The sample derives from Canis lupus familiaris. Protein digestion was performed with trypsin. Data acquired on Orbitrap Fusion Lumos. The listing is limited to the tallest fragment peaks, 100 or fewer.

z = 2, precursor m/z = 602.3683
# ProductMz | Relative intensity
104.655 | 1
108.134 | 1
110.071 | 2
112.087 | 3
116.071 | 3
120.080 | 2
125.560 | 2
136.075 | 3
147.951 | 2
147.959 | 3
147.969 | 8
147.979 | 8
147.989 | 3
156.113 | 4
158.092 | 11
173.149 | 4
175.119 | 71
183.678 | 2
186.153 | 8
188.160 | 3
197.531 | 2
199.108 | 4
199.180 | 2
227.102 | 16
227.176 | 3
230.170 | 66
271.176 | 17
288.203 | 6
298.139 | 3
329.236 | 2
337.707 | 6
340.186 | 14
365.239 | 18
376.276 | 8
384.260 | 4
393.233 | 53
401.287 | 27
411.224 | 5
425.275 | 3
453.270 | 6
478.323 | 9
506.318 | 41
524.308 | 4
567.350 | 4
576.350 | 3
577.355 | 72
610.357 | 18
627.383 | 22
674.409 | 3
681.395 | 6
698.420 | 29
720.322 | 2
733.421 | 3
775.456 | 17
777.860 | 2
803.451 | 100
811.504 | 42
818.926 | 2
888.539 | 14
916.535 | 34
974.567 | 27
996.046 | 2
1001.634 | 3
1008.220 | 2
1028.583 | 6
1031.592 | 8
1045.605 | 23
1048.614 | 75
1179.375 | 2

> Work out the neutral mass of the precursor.
1202.722 Da, which is the difference m/z − 1.00728 multiplied by 2.

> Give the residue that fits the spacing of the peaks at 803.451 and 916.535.
The observed gap, 113.084, agrees with the residue mass of leucine or isoleucine (L/I), 113.084.

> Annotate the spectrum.
175.12	y1
288.20	y2
401.29	y3
627.38	y5
698.42	y6
811.50	y7
393.23	b1
506.32	b2
577.36	b3
674.41	b4
803.45	b5
916.54	b6
158.09	y1-17
271.18	y2-17
384.26	y3-17
610.36	y5-17
681.40	y6-17
365.24	a1
478.32	a2
775.46	a5
888.54	a6
199.11	internal PE-28
199.18	internal IL-28
227.10	internal PE
227.18	internal IL
298.14	internal APE
340.19	internal PEI
411.22	internal IAPE
453.27	internal PEIL
112.09	immonium R-17
136.08	immonium Y
230.17	cleaved tag

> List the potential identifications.
[TMT6plex]-YIAPEILR - secure